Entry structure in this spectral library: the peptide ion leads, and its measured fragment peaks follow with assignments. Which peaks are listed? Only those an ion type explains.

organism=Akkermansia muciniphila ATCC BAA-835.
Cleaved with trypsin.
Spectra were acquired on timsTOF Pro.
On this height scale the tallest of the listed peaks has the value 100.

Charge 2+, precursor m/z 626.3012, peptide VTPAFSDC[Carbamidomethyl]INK
(316.166, 2%) internal-PAF;
(403.197, 1%) internal-PAFS;
(518.221, 1%) internal-PAFSD;
(649.295, 2%) y5;
(678.253, 1%) internal-PAFSDC[Carbamidomethyl];
(736.327, 10%) y6;
(883.394, 11%) y7;
(954.432, 7%) y8;
(1051.486, 100%) y9;
(1152.532, 7%) y10
Assignment confidence: 0.99